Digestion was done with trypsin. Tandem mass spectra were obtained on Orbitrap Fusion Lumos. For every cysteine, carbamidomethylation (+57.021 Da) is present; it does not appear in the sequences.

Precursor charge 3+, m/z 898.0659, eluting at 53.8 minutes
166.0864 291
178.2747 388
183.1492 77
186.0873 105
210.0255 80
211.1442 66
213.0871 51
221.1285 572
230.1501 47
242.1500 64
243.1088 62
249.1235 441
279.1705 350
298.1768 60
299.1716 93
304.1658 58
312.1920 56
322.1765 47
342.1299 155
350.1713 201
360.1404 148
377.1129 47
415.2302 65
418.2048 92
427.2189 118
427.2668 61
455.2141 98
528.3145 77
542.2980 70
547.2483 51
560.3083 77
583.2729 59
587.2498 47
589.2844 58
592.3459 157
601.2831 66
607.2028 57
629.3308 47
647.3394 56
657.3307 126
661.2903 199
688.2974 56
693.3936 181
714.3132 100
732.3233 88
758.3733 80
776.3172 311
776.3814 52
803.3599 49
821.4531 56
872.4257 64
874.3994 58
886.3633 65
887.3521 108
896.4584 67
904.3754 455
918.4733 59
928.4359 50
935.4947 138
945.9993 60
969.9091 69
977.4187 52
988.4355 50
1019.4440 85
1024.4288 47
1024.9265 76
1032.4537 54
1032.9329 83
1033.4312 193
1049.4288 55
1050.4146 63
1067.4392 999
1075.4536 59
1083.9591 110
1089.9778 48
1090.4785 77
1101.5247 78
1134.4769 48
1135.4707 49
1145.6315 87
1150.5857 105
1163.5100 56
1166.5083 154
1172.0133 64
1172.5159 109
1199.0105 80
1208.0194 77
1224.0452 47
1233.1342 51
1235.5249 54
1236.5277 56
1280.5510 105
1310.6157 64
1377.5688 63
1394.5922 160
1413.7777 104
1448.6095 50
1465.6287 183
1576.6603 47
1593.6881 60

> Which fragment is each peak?
166.09 = y(1)+; 279.17 = y(2)+; 592.35 = y(5)+; 693.39 = y(6)+; 821.45 = y(7)+; 935.49 = y(8)+; 1150.59 = y(10)+; 1310.62 = y(11)+; 1172.01 = y(20)++; 249.12 = b(2)+; 350.17 = b(3)+; 560.31 = b(5)+; 647.34 = b(6)+; 776.38 = b(7)+; 918.47 = y(8)-NH3+; 1163.51 = y(20)-NH3++; 542.30 = b(5)-H2O+; 629.33 = b(6)-H2O+; 758.37 = b(7)-H2O+; 1019.44 = b(9)-H2O+; 1235.52 = b(11)-H2O+; 1134.48 = b(20)-H2O++; 1199.01 = b(21)-NH3++; 221.13 = a(2)+; 322.18 = a(3)+; 298.18 = int(PLS); 299.17 = int(GQL); 312.19 = int(TPL); 377.11 = int(SEC); 415.23 = int(QTKG); 427.22 = int(PLSE); 427.27 = int(KGQL); 587.25 = int(PLSEC); 688.30 = int(PLSECT); 1172.52 = y(20)++ isotope; 1236.53 = b(11)-H2O+ isotope

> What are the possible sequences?
#1 TFTPLSECTSEECSQNQTKGQLF (99%)

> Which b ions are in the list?
b2, b3, b5, b6 and b7.

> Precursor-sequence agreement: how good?
Error in ppm: -1.3 (calculated m/z 898.0670).